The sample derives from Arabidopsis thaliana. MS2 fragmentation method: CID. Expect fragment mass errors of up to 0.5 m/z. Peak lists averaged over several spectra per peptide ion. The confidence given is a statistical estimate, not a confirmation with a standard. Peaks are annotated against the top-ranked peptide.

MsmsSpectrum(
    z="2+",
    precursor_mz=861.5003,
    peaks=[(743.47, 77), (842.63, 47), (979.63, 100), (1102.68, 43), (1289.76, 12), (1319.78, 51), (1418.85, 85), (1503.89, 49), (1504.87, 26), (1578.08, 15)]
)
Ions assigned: 743.47 = y3, 842.63 = y4, 1102.68 = y6, 979.63 = b6
Possible identities:
1. (itraq8)-VSELFVYEK(itraq8) [90%]
Modified residues: an iTRAQ 8-plex tag on the N-terminus and an iTRAQ 8-plex tag on K9
Chemical formula: C67[13C]14H128N16[15N]2O22
Explained intensity: 53%
Cleavages seen: 3 of 8
Protein: Putative elongation factor TypA-like SVR3, chloroplastic (SVR3, F4K410)
Protein positions: 328-336
Organism: Arabidopsis thaliana
Order not shown by the fragments: V1-E3, L4-F5, Y7-K9